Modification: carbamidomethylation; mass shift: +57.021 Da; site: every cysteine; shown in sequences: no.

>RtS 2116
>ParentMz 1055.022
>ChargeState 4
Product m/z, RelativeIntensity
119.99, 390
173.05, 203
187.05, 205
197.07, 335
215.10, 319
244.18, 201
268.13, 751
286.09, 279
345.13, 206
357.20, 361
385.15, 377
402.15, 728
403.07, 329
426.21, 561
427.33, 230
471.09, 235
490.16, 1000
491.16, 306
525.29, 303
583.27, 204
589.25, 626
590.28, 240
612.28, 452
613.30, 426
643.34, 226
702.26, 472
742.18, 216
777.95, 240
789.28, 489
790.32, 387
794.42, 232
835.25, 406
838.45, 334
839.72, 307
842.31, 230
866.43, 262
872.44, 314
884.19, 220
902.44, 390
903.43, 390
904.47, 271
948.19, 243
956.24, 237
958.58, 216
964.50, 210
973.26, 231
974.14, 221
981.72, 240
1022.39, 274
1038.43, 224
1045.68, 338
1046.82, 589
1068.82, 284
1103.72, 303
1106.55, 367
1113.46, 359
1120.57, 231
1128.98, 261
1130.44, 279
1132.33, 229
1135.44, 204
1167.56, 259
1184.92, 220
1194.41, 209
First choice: LTAVSEQLSYIIQQNHEELTKDDDYYFALSLVPAM(+15.99)R
Conf.: 90%
Modifications: oxidation on M35; Elemental formula: C188H290N46O62S; Calculated monoisotopic mass: 4216.0674 Da; Share of listed intensity explained: 34%; Backbone bonds with an ion: 11 of 35; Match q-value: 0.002; Measured neutral mass: 4216.059 Da; Stretches of unproven order: L1-T2, S5-L8, S9-E17, E18-Y26, F27-A28, P33-R36
Explained peaks: [(119.99, "immonium F"), (187.05, "a2+"), (197.07, "b2-H2O+ or y3++"), (215.10, "b2+"), (268.13, "b3-H2O+"), (286.09, "b3+"), (385.15, "b4+"), (490.16, "y4+"), (491.16, "y4+ 13C"), (583.27, "b6-H2O+"), (589.25, "y5+"), (590.28, "y5+ 13C"), (702.26, "y6+"), (789.28, "y7+"), (842.31, "b8+"), (902.44, "y8+"), (1120.57, "y10+"), (1132.33, "y19++")]

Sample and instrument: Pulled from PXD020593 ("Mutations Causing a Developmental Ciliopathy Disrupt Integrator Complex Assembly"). Species listed for the study: Drosophila melanogaster and Homo sapiens. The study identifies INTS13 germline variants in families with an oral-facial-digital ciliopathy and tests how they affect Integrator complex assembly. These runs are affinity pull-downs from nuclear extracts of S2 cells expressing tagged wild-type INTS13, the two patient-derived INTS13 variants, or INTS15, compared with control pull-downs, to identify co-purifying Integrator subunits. Experimental condition: strain: S2. Proteolytic enzyme: trypsin. The spectra were recorded on Orbitrap Fusion. Low-resolution MS/MS; allow 0.5 m/z on fragment masses.